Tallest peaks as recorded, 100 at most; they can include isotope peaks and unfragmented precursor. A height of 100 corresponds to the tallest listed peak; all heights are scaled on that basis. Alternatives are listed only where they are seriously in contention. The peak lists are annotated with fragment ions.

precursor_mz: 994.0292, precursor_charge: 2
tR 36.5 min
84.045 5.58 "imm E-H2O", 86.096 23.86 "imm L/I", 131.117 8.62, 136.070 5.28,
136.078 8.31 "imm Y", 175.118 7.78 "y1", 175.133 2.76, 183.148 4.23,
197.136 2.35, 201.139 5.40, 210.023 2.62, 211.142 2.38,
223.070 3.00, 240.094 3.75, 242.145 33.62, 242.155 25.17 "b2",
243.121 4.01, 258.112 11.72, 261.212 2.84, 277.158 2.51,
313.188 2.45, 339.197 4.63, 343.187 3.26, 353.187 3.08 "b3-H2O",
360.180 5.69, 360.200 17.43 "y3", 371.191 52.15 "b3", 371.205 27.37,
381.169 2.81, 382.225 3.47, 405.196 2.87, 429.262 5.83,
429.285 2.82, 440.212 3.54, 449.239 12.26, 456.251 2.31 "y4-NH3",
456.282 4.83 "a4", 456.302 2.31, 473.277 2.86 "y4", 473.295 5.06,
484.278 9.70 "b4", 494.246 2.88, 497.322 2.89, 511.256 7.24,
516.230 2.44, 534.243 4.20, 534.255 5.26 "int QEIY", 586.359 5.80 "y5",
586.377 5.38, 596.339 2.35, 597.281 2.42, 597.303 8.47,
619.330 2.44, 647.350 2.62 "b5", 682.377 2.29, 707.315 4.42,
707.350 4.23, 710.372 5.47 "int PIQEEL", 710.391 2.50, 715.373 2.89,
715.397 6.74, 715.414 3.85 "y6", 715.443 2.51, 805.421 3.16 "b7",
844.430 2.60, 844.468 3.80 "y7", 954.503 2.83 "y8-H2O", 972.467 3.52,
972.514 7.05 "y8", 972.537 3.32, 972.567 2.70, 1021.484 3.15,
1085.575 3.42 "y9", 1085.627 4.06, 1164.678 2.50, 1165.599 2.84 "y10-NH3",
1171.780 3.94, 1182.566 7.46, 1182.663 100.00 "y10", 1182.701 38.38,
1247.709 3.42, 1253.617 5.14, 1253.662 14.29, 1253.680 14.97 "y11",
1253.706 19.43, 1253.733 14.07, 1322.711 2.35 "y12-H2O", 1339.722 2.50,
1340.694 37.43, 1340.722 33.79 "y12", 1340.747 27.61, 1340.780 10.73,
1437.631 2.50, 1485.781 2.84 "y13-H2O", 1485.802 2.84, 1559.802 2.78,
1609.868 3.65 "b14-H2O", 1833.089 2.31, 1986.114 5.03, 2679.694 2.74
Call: LQEIYSAPIQEELIGQR [99%]
Molecular formula: C88H143N23O29
Matched intensity: 44%
Cleavages seen: 14 of 16
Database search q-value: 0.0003
Neutral mass: 1986.044 Da

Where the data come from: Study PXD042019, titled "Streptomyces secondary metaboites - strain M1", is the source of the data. Taxonomy: Streptomyces globisporus. Sample details: strain: M1 (rhizosphere isolate); material: mycelium (intracellular proteins); time: 3 days; extract: tryptic/Lys-C peptides of TCA-precipitated protein. Proteolysis was carried out with trypsin. Spectra from TripleTOF 5600.